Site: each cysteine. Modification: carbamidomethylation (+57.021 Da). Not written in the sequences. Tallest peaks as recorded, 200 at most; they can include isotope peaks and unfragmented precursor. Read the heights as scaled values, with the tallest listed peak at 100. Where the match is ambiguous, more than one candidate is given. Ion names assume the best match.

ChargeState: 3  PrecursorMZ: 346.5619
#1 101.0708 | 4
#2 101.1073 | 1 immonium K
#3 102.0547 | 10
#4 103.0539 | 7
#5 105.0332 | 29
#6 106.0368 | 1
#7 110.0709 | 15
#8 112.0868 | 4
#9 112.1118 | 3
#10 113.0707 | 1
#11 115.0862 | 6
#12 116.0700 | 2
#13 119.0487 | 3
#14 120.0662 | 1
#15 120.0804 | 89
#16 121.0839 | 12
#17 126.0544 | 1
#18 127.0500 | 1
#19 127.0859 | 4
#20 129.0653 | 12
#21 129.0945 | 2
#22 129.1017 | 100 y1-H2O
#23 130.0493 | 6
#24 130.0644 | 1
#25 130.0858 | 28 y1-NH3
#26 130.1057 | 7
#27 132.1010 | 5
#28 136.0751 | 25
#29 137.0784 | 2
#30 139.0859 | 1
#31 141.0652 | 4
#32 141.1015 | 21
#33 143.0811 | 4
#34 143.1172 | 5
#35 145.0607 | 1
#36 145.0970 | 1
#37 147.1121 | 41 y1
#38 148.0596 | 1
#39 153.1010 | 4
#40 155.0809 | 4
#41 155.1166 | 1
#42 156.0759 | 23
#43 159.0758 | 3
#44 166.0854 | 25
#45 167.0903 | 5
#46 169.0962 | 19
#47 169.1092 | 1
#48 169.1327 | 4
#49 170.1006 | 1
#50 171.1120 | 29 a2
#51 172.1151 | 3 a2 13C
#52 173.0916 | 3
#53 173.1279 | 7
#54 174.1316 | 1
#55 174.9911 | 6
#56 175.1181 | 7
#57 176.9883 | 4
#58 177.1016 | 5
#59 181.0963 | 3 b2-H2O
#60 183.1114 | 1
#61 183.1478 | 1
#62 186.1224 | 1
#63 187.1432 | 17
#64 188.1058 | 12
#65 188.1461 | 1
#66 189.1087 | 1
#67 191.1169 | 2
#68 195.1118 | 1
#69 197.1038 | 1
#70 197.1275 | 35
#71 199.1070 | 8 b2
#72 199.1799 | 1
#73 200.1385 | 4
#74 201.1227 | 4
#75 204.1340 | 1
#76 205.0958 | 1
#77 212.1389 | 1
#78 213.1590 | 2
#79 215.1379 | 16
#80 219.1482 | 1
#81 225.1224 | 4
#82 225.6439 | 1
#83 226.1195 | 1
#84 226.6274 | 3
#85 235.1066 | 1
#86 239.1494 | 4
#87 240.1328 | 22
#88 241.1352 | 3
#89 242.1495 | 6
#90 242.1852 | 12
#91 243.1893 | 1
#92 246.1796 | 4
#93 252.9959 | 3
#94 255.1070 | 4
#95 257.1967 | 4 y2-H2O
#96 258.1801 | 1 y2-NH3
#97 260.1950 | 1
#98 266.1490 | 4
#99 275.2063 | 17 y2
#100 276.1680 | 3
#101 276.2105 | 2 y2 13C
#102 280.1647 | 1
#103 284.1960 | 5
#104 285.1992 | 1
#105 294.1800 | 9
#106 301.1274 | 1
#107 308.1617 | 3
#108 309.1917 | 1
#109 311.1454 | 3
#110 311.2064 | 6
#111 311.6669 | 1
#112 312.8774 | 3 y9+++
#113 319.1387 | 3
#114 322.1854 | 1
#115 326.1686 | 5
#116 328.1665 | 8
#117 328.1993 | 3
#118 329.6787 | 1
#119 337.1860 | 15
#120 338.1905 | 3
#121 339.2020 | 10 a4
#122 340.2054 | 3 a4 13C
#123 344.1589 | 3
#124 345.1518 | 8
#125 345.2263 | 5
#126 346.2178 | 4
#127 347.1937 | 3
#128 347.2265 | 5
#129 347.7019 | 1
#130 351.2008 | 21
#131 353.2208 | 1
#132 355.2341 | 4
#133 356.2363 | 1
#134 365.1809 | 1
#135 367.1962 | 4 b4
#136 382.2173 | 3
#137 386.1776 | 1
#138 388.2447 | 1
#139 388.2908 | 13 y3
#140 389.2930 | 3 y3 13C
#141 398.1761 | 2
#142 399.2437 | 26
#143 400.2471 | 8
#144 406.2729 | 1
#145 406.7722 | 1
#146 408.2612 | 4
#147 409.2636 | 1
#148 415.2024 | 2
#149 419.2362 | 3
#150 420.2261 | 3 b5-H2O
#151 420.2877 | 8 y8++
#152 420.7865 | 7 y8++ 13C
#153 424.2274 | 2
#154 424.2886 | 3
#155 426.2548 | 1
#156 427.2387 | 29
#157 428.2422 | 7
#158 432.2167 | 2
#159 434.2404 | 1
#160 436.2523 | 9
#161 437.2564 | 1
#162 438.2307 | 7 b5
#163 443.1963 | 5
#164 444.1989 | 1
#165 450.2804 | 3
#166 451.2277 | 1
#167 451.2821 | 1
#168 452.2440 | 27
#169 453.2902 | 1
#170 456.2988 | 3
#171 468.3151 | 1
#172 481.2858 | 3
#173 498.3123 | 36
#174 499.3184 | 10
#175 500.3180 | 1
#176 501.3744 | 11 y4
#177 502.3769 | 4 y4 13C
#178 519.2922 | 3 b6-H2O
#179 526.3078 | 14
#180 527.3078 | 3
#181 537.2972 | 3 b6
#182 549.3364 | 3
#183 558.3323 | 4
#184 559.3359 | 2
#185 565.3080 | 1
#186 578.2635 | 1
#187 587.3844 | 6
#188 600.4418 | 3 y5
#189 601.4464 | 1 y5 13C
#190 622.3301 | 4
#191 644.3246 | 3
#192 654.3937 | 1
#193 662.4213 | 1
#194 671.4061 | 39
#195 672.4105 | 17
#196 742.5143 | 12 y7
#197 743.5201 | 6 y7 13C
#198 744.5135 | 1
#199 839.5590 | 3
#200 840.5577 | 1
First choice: TPPAAVLLKK, 0.99
Molecular formula: C49H88N12O12 | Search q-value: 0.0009 | Protein match: Large ribosomal subunit protein uL11 (rplK, Q06796)

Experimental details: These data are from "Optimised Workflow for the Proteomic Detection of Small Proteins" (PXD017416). Species of origin: Bacillus subtilis subsp. subtilis str. 168. Digestion protease: trypsin. Fragmented by HCD.